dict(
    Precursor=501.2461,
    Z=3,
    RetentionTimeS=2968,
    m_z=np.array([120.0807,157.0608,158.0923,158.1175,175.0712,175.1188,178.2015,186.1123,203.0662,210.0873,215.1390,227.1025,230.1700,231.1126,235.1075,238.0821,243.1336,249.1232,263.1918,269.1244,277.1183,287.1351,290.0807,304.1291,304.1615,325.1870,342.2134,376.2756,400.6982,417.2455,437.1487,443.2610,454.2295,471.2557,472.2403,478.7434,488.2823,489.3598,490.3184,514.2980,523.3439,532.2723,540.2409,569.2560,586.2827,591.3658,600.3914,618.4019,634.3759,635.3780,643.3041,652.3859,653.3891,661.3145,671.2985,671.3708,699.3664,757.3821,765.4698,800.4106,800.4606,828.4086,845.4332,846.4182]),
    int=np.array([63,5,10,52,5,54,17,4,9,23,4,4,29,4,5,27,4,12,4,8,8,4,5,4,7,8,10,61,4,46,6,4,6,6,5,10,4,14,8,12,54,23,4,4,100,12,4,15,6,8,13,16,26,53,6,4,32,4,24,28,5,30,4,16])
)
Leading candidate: C[Carbamidomethyl]EFVM[Oxidation]EVTNK[TMT6plex] (confidence 0.45)
Measured neutral mass: 1500.716 Da
Ion assignments: 376.2756 = y1+ | 490.3184 = y2+ | 591.3658 = y3+ | 290.0807 = b2+ | 437.1487 = b3+ | 120.0807 = immonium F | 230.1700 = tag ion

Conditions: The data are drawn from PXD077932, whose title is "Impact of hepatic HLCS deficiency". The sample was taken from Mus musculus. Experimental condition: run type: fraction series; material: liver; genotype: Hlcs floxed; time: 24 h fasted; tmt mix: eGFP-injected control and iCre-injected Hlcs liver knockout; fraction: 24. enzyme=trypsin. Run on Orbitrap Fusion Lumos, fragmented with HCD.